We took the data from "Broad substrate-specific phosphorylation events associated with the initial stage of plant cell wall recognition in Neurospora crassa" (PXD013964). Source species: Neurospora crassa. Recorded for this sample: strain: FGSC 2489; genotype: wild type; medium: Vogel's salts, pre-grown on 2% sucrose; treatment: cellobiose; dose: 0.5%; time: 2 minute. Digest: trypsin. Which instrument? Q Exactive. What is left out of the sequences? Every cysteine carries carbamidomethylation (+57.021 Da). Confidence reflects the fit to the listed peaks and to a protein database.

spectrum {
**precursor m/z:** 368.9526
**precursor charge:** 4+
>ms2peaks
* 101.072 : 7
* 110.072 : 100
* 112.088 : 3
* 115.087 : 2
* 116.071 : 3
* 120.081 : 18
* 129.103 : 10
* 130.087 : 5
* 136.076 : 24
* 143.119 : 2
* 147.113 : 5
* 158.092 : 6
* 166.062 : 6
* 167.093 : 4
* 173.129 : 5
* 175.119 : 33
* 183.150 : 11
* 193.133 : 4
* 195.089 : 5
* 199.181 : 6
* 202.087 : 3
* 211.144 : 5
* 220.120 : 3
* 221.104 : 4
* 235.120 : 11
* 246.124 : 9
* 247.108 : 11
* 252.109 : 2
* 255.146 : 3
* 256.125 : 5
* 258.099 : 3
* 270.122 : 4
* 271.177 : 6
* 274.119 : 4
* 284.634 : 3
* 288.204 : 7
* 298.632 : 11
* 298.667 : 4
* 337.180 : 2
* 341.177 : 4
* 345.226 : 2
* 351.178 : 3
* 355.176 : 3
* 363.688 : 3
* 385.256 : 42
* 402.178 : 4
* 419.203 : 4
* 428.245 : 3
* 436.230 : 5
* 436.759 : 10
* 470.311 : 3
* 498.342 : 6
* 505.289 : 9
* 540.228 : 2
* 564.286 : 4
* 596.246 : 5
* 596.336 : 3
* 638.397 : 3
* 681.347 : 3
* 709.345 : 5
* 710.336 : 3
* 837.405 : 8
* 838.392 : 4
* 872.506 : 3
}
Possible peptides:
* [Gln->pyro-Glu]-QYAGHGLQHLPLR | highly likely
Modified residues: cyclisation to pyroglutamate on the N-terminus | Chemical formula: C67H101N21O17 | Precursor mass error: +8.7 ppm | Explained intensity: 58% | Backbone bonds with an ion: 7 of 12 | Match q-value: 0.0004 | Taxon: Neurospora crassa
Labelled peaks: y1 = 175.12 | y2 = 288.20 | y3 = 385.26 | y3++ = 193.13 | y4 = 498.34 | b5 = 540.23 | b7 = 710.34 | b8 = 838.39 | y1-NH3 = 158.09 | y2-NH3 = 271.18 | a2 = 247.11 | int(GH-CO) = 167.09 | int(LP-CO) = 183.15 | int(GH) = 195.09 | int(LP) = 211.14 | int(GHG) = 252.11 | int(HGLQ) = 436.23 | Q immonium = 101.07 | H immonium = 110.07 | R-NH3 immonium = 112.09 | Y immonium = 136.08